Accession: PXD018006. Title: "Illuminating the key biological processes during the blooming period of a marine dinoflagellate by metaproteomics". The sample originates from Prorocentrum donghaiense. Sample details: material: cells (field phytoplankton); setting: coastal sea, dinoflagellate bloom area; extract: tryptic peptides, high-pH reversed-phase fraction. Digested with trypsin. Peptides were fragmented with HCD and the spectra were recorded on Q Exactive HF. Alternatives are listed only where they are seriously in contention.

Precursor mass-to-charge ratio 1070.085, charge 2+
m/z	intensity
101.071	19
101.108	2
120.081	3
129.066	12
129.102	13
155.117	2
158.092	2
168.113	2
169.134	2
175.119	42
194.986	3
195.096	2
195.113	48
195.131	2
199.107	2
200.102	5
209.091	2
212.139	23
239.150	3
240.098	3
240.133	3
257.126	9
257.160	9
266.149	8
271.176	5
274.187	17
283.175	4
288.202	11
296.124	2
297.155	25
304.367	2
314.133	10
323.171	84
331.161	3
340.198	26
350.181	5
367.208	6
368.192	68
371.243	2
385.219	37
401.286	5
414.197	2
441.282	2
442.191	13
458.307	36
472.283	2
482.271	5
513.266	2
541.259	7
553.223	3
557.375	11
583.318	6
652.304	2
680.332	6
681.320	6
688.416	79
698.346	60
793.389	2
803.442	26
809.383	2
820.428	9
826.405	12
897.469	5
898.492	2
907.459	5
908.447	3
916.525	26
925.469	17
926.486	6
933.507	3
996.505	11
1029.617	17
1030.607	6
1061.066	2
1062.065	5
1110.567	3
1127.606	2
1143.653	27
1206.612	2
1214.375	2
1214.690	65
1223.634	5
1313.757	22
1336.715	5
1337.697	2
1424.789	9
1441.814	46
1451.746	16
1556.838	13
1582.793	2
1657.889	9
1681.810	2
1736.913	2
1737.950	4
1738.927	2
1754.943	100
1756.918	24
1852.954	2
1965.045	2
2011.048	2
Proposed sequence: KGAQPTDQVANLLDMVGLIR
Assignment confidence: secure, 99%
Elemental formula: C92H159N27O29S
Protein match: Uncharacterized protein (PCOR1329_LOCUS2833, A0ABN9PKG0)
Order not fixed by the main ion series: G2-A3
Peak identities: 175.12 = y1+; 288.20 = y2+; 401.29 = y3+; 458.31 = y4+; 557.38 = y5+; 688.42 = y6+; 803.44 = y7+; 916.53 = y8+; 1029.62 = y9+; 1143.65 = y10+; 1214.69 = y11+; 1313.76 = y12+; 1441.81 = y13+; 1556.84 = y14+; 1657.89 = y15+; 1754.94 = y16+; 2011.05 = y19+; 257.16 = b3+; 385.22 = b4+; 482.27 = b5+; 583.32 = b6+; 698.35 = b7+; 826.41 = b8+; 925.47 = b9+; 996.51 = b10+; 1223.63 = b12+; 1336.72 = b13+; 1451.75 = b14+; 1582.79 = b15+; 926.49 = b18++; 1965.05 = b19+; 158.09 = y1-NH3+; 271.18 = y2-NH3+; 441.28 = y4-NH3+; 1424.79 = y13-NH3+; 168.11 = b2-H2O+; 239.15 = b3-H2O+; 240.13 = b3-NH3+; 367.21 = b4-H2O+; 368.19 = b4-NH3+; 680.33 = b7-H2O+; 681.32 = b7-NH3+; 809.38 = b8-NH3+; 907.46 = b9-H2O+; 908.45 = b9-NH3+; 1206.61 = b12-NH3+; 101.11 = a1+; 1061.07 = p-H2O++; 129.07 = internal GA; 199.11 = internal PT; 200.10 = internal AQ; 296.12 = internal PTD-H2O; 297.16 = internal AQP; 314.13 = internal PTD; 414.20 = internal DQVA; 442.19 = internal QPTD; 541.26 = internal PTDQV; 101.07 = Imm-Q